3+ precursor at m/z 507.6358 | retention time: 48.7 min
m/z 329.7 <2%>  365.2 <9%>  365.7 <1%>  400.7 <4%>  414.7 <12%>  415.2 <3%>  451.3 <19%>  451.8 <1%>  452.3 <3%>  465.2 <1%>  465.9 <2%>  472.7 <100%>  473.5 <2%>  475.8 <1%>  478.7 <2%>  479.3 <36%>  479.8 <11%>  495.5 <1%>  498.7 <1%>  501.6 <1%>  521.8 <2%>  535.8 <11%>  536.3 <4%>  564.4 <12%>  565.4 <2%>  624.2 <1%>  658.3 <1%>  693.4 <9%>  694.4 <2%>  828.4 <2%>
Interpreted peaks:
329.7: b3 2+
365.2: b4 2+
414.7: b5 2+
451.3: y1
479.3: b6 2+
535.8: b7 2+
564.4: y2
565.4: y2 isotope
693.4: y3
694.4: y3 isotope
828.4: b5
Suggested sequence: [TMTpro]-HSEAVEIK[TMTpro]
Probability: 99%
Theoretical neutral mass: 1519.8855 Da
Share of listed intensity explained: 45%
Cleavages seen: 5 of 7
Protein: Signal peptidase I (KY5_8039, A0A291QNC7)
Measured neutral mass: 1519.886 Da

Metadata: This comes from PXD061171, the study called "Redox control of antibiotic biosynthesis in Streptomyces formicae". Sample species: Streptomyces formicae. Experimental condition: material: whole-cell biomass; medium: SFM agar; time: 5 days growth. The digest was prepared with trypsin. Data were collected with CID fragmentation on Orbitrap Eclipse. Fragment tolerance: 0.5 m/z.